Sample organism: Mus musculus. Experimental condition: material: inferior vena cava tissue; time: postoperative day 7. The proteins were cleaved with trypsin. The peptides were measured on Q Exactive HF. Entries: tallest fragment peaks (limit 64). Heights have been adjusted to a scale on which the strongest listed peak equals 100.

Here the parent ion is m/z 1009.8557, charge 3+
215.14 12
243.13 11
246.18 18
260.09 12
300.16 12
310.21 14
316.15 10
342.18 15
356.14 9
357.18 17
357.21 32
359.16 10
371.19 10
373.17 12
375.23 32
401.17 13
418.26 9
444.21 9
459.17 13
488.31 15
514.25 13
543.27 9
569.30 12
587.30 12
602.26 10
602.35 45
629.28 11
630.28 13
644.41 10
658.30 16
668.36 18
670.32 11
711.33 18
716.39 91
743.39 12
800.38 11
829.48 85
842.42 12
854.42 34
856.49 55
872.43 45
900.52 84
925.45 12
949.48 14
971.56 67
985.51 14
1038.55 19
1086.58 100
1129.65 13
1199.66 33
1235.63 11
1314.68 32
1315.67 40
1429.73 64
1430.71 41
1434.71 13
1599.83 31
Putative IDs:
#1 LTLSGDVGELASGDLGLDDLDAALNNLEVK [firm]
Mods: none
Formula: C129H215N33O50
Precursor mass error: +5.2 ppm
Explained intensity: 74%
Backbone bonds with an ion: 18 of 29
From protein: Fermitin family homolog 3 (Fermt3, Q8K1B8)
Species: Mus musculus
Precursor neutral mass: 3026.545 Da
Identified fragments: 215.14 b2; 243.13 internal EL; 246.18 y2; 260.09 internal SGD; 300.16 internal GEL; 310.21 b3-H2O; 342.18 internal LNN; 357.18 internal NLE; 357.21 y3-H2O; 359.16 internal SGDV; 371.19 internal GELA; 373.17 internal LSGD; 375.23 y3; 401.17 internal DVGE; 459.17 internal DDLD; 488.31 y4; 569.30 b6-H2O; 587.30 b6; 602.35 y5; 668.36 b7-H2O; 716.39 y6; 743.39 b8; 829.48 y7; 854.42 b9-H2O; 872.43 b9; 900.52 y8; 971.56 y9; 985.51 b10; 1038.55 b11-H2O; 1086.58 y10; 1199.66 y11; 1314.68 y12; 1429.73 y13; 1599.83 y15